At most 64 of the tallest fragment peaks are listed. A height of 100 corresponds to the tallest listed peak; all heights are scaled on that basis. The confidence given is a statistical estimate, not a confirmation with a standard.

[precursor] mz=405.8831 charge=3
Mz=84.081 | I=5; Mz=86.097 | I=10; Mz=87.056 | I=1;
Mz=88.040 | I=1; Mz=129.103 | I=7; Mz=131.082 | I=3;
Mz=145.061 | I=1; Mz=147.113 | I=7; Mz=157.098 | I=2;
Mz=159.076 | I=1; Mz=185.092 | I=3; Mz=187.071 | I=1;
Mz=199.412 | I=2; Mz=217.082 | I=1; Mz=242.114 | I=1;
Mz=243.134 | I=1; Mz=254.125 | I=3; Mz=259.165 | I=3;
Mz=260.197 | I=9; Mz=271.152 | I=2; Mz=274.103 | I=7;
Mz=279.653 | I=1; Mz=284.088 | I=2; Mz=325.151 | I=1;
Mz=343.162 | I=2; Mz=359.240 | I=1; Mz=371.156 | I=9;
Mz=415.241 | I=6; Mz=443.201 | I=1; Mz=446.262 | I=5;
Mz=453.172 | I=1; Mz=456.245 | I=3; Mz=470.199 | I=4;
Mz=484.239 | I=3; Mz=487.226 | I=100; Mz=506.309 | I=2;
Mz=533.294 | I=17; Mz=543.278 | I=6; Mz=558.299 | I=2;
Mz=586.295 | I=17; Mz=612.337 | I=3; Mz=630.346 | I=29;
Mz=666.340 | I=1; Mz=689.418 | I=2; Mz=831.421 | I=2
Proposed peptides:
1) NRTDVPSGELK	99%
PTMs: none; Intensity explained: 86%; Bond coverage: 7 of 10; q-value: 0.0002; From protein: Translation initiation factor IF-2 (infB, A0AAE6IRQ9); Position in protein: 17-27; Measured neutral mass: 1214.627 Da
Fragment ions: 84.081 immonium K-NH3 | 86.097 immonium L/I | 87.056 a1 | 88.040 immonium D | 129.103 y1-H2O | 145.061 int. SG | 147.113 y1 | 157.098 int. PS-CO | 159.076 int. GE-CO | 185.092 int. PS | 187.071 int. GE | 217.082 int. TD | 242.114 int. PSG | 243.134 int. EL | 254.125 b2-NH3 | 260.197 y2 | 271.152 b2 | 274.103 int. SGE | 371.156 int. PSGE | 446.262 y4 | 470.199 b4-NH3 | 484.239 int. PSGEL | 487.226 b4 | 533.294 y5 | 558.299 a5 | 586.295 b5 | 612.337 y6-H2O | 630.346 y6

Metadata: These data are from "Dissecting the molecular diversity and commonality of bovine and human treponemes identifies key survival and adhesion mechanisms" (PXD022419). Sample details: organism: Treponema phagedenis; material: cell pellet. Cleaved with trypsin. The mass spectrometer used for acquisition was Q Exactive.